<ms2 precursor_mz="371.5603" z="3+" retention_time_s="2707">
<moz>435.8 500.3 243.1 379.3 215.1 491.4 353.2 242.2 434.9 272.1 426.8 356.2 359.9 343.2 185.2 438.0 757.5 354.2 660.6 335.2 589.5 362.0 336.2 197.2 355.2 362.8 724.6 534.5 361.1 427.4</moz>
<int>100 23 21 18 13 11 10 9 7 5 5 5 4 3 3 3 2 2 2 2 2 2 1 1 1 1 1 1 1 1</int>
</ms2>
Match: LELPASNIKK
Chance of being right: 0.99
Competing matches: none
Molecular formula: C50H89N13O15
Monoisotopic mass: 1111.6601 Da
Precursor error: -0.9 ppm
Intensity explained: 77%
Bonds covered: 5 of 9
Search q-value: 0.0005
Taxon: Staphylococcus aureus
Observed mass: 1111.659 Da
Order taken from the database: S6-K10
Peak assignments: 215.1 [a(2) or y(6)-H2O^3], 243.1 [b(2)], 356.2 [b(3)], 379.3 [y(7)^2], 426.8 [y(8)-H2O^2], 435.8 [y(8)^2], 491.4 [y(9)-H2O^2], 500.3 [y(9)^2], 589.5 [y(5)], 660.6 [y(6)], 757.5 [y(7)]

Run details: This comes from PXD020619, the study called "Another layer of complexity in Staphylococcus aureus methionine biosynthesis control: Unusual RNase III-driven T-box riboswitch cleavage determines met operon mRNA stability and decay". This one is from Staphylococcus aureus subsp. aureus str. Newman. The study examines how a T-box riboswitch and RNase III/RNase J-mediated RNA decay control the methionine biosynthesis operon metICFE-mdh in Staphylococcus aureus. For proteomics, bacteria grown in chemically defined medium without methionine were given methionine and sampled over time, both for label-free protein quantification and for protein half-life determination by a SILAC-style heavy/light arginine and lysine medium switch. Proteolysis: trypsin. Fragmentation: CID. Fragment tolerance: 0.5 m/z.